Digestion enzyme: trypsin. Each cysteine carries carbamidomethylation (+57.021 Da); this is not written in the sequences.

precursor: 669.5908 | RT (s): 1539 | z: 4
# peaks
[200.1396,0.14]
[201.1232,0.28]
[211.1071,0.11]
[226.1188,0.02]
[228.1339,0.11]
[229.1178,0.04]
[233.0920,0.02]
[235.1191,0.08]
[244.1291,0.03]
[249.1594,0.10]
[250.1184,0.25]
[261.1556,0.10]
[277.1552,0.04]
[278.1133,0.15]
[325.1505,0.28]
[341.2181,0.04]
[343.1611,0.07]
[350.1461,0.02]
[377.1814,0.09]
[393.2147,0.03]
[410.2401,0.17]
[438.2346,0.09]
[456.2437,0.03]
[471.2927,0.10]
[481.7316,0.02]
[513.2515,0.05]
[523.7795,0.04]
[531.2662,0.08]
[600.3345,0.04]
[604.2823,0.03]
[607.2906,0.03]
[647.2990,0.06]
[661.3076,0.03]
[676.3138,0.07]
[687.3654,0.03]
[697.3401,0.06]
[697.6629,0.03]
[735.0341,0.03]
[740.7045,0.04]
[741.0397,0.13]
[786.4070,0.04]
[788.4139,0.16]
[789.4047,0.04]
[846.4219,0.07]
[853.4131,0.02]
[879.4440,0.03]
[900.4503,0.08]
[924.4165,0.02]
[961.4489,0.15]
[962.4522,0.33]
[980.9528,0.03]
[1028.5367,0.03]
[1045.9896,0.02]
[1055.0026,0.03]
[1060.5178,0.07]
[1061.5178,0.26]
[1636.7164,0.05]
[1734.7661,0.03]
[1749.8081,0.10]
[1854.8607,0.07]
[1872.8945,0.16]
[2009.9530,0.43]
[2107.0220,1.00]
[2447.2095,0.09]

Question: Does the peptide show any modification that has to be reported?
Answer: None to report.

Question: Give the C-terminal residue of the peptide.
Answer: K = lysine.

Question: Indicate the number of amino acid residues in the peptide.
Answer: Its length is 23 residues.

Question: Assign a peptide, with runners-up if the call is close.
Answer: EVNILPHDTQKDEQKNSNNPLNK, probability 99%

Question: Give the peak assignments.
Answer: 200.1396 is int(NI-CO); 201.1232 is a(2); 211.1071 is b(2)-H2O; 228.1339 is int(NI); 229.1178 is b(2); 235.1191 is int(PH); 244.1291 is y(2)-NH3; 261.1556 is y(2); 325.1505 is b(3)-H2O; 341.2181 is int(NIL); 343.1611 is b(3); 350.1461 is int(PHD); 393.2147 is b(7)-H2O++; 438.2346 is b(4)-H2O; 456.2437 is b(4); 471.2927 is y(4); 697.6629 is b(18)+++; 740.7045 is y(19)+++; 786.4070 is y(7); 879.4440 is y(15)++; 900.4503 is y(8); 1028.5367 is y(9); 1045.9896 is b(18)++; 1854.8607 is y(16)-H2O; 1872.8945 is y(16); 2009.9530 is y(17); 2107.0220 is y(18); 2447.2095 is y(21)

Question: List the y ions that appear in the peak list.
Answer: y2, y4, y7, y8, y9, y15, y16, y17, y18, y19 and y21.

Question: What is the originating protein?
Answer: Conidiation-specific protein 6 (SMACR_05208, A0A8S8ZSI3), residues 11 to 33.